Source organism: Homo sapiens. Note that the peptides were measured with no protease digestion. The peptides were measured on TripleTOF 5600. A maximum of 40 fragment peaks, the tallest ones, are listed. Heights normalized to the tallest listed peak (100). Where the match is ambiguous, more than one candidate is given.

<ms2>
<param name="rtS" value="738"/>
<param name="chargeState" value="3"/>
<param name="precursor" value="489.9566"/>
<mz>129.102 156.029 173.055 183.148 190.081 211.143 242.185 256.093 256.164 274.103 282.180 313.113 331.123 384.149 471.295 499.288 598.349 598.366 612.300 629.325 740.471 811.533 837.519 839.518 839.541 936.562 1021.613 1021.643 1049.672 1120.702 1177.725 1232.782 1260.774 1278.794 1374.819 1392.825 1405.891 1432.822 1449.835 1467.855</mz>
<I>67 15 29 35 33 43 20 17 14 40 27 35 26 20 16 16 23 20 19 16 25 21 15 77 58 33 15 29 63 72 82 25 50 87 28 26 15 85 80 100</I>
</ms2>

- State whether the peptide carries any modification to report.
  No reportable modification.

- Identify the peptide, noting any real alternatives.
  IKVDKGVVPLAGTNG (prob. 0.98)

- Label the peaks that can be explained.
  173.055 (y2-NH3), 183.148 (internal PL-CO), 190.081 (y2), 211.143 (internal PL), 242.185 (b2), 256.164 (internal GVV), 274.103 (y3-NH3), 282.180 (internal PLA), 331.123 (y4-NH3), 471.295 (internal KVDK), 612.300 (y7-NH3), 629.325 (y7), 740.471 (b7), 839.541 (b8), 1049.672 (b10), 1120.702 (b11), 1177.725 (b12), 1260.774 (b13-H2O), 1278.794 (b13), 1374.819 (b14-H2O), 1392.825 (b14), 1467.855 (precursor)